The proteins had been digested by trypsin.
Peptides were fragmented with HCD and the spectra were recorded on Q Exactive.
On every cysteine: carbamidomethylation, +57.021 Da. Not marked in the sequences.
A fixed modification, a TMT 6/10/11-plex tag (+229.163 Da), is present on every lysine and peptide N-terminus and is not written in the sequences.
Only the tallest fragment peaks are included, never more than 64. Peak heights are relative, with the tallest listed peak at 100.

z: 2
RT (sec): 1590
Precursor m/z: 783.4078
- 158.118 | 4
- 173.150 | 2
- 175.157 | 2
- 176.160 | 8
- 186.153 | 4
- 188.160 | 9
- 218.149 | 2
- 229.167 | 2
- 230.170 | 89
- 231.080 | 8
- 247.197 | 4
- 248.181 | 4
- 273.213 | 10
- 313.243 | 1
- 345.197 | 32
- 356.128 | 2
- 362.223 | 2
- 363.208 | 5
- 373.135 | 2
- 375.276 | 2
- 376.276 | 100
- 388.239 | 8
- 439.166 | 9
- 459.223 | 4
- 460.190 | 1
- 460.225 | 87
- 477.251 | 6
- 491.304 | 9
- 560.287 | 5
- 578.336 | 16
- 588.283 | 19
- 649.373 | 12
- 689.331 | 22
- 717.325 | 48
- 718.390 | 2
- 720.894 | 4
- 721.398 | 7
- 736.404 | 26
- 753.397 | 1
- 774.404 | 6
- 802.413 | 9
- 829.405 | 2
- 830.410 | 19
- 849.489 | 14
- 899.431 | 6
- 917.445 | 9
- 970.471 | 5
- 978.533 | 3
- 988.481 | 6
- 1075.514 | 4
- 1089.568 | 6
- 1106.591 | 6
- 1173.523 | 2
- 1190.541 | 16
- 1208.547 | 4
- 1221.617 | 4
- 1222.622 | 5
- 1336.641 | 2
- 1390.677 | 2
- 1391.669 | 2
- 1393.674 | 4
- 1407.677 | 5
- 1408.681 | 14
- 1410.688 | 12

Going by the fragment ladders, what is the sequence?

Charge 2+ and m/z 783.4078 put the neutral mass of the precursor at 1564.801 Da.

From a start of water plus a proton (19.018), the y ions read from the C-terminal end:
y1 376.276: +357.258 = K(+229.16)
y2 491.304: +115.028 = D
y3 578.336: +87.032 = S
y4 649.373: +71.037 = A
y5 736.404: +87.031 = S
y6 849.489: +113.085 = L/I
y7 978.533: +129.044 = E
y8 1106.591: +128.058 = Q
y9 1221.617: +115.026 = D
Remainder from the last y ion to MH+: 344.19 = D with the terminal +229.16

Beginning at a proton (1.007), read the b ions from the N-terminus:
b1 345.197: +344.190 = D with the terminal +229.16
b2 460.225: +115.028 = D
b3 588.283: +128.058 = Q
b4 717.325: +129.042 = E
b5 830.410: +113.085 = L/I
b6 917.445: +87.035 = S
b7 988.481: +71.036 = A
b8 1075.514: +87.033 = S
b9 1190.541: +115.027 = D
The last b ion falls 357.26 short of MH+ minus water, which corresponds to K(+229.16)

The peptide assignment is DDQEISASDK, for which the calculated mass is 1564.799 Da. The steps do not tell L from I, so the letters chosen there are not shown by the ladders.

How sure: confident, 99%
Annotation:
- whole tag, 230.17
- b1, 345.20
- internal DQE, 373.14
- y1, 376.28
- b2, 460.23
- y2, 491.30
- a3, 560.29
- y3, 578.34
- b3, 588.28
- y4, 649.37
- a4, 689.33
- b4, 717.33
- y5-H2O, 718.39
- y5, 736.40
- precursor-H2O++, 774.40
- a5, 802.41
- b5, 830.41
- y6, 849.49
- b6-H2O, 899.43
- b6, 917.45
- b7-H2O, 970.47
- y7, 978.53
- b7, 988.48
- b8, 1075.51
- y8-NH3, 1089.57
- y8, 1106.59
- b9-NH3, 1173.52
- b9, 1190.54
- y9, 1221.62
- y9 isotope, 1222.62